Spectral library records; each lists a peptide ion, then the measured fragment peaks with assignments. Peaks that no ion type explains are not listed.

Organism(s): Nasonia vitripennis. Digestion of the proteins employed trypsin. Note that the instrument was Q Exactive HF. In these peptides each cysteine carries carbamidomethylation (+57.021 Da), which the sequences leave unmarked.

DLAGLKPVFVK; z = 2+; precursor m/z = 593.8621
m/z: 84.081 | I: 310 = immonium K-NH3
m/z: 86.097 | I: 999 = immonium L/I
m/z: 120.081 | I: 598 = immonium F
m/z: 129.102 | I: 644 = y1-H2O
m/z: 130.086 | I: 277 = y1-NH3
m/z: 147.112 | I: 595 = y1
m/z: 197.128 | I: 90 = int PV
m/z: 201.123 | I: 646 = a2
m/z: 229.117 | I: 415 = b2
m/z: 242.149 | I: 234 = int LAG
m/z: 246.180 | I: 152 = y2
m/z: 300.152 | I: 68 = b3
m/z: 344.195 | I: 36 = int PVF
m/z: 357.174 | I: 186 = b4
m/z: 393.249 | I: 36 = y3
m/z: 442.265 | I: 62 = a5
m/z: 444.286 | I: 89 = y8 2+
m/z: 470.258 | I: 38 = b5
m/z: 472.292 | I: 73 = int KPVF
m/z: 479.808 | I: 210 = y9 2+
m/z: 589.369 | I: 276 = y5
m/z: 717.462 | I: 102 = y6
m/z: 794.475 | I: 61 = b8
m/z: 887.571 | I: 208 = y8
m/z: 941.543 | I: 99 = b9
m/z: 958.608 | I: 178 = y9
Conf.: 0.99

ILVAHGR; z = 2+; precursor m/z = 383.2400
m/z: 72.081 | I: 117 = immonium V
m/z: 86.097 | I: 999 = immonium L/I
m/z: 110.072 | I: 137 = immonium H
m/z: 143.117 | I: 17 = int VA-CO
m/z: 171.113 | I: 15 = int VA
m/z: 175.119 | I: 113 = y1
m/z: 185.165 | I: 109 = int LV-CO
m/z: 195.088 | I: 19 = int HG
m/z: 199.180 | I: 620 = a2
m/z: 209.102 | I: 19 = int AH
m/z: 213.159 | I: 42 = int LV
m/z: 220.622 | I: 71 = y4 2+
m/z: 227.175 | I: 373 = b2
m/z: 232.140 | I: 45 = y2
m/z: 270.156 | I: 177 = y5 2+
m/z: 308.170 | I: 20 = int VAH
m/z: 326.243 | I: 15 = b3
m/z: 326.698 | I: 141 = y6 2+
m/z: 352.171 | I: 44 = y3-NH3
m/z: 369.199 | I: 159 = y3
m/z: 423.209 | I: 18 = y4-NH3
m/z: 440.236 | I: 457 = y4
m/z: 522.280 | I: 22 = y5-NH3
m/z: 539.305 | I: 649 = y5
m/z: 652.390 | I: 97 = y6
Conf.: 0.99